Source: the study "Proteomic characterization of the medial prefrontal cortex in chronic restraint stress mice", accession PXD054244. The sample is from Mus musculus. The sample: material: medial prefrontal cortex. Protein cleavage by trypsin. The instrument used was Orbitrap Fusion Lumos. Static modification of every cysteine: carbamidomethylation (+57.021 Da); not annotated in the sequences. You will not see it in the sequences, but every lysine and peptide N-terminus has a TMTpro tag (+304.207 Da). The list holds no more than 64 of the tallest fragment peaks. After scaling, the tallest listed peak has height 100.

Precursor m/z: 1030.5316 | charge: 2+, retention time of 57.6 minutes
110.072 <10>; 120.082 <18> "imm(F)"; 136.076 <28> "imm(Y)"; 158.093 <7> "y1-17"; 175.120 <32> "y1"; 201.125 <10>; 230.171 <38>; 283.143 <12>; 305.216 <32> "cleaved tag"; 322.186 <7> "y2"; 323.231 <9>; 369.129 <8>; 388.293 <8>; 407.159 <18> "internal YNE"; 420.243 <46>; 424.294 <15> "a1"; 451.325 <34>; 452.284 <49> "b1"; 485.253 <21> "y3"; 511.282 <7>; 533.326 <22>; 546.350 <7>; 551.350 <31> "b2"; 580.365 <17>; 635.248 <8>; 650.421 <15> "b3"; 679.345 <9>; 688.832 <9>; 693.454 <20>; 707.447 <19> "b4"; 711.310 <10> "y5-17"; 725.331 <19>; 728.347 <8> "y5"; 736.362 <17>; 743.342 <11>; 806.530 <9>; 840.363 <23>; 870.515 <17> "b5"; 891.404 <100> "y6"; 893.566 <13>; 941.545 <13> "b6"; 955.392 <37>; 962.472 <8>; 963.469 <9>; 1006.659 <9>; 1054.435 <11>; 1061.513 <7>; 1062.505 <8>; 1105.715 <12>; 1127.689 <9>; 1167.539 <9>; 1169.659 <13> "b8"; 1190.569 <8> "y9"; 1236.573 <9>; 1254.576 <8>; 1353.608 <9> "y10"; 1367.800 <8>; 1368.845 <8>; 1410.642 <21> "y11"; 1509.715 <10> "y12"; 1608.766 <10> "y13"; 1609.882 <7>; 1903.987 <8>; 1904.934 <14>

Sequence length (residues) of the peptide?
The peptide has 14 residues.

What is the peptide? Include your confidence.
FVVGYALDYNEYFR [firm]